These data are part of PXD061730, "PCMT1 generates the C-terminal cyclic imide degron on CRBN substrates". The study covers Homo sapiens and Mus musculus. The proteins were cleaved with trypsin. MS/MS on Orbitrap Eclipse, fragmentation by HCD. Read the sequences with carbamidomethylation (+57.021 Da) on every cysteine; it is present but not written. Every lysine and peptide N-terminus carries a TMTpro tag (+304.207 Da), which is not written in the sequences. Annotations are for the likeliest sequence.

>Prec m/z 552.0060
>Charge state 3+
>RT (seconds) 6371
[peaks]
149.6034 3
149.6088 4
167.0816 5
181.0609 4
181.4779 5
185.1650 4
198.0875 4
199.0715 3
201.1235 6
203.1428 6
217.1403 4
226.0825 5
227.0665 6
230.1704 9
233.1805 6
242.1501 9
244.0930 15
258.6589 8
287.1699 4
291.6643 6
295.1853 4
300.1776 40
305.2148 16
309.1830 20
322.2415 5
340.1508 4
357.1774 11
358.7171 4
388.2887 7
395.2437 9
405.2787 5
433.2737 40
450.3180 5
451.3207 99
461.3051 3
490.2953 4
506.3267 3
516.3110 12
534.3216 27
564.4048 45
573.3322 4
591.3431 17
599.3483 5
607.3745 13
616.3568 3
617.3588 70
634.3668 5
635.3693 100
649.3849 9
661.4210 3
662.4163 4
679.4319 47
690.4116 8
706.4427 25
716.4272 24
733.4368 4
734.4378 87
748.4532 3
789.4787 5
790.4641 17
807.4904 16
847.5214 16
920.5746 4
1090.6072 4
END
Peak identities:
  201.1235 internal-TV
  242.1501 internal-IQ
  244.0930 internal-QD
  305.2148 whole tag
  357.1774 internal-IQD
  395.2437 y4-18^2+
  405.2787 a1
  433.2737 b1
  451.3207 y1
  506.3267 a2
  516.3110 b2-18
  534.3216 b2
  564.4048 y2
  607.3745 a3
  617.3588 b3-18
  635.3693 b3
  661.4210 y3-18
  679.4319 y3
  706.4427 a4
  716.4272 b4-18
  734.4378 b4
  789.4787 y4-18
  790.4641 y4-17
  807.4904 y4
  847.5214 b5
  920.5746 y5
  1090.6072 b7
Putative peptide: QTTVIQDLK
Reliability: 0.99
Other candidates: none in contention
Elemental formula: C61[13C]14H130N14[15N]4O22
Precursor error: +0.2 ppm
Bond coverage: 8 of 8
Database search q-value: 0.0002
Organism: Mus musculus
Residues whose order the peaks leave open: none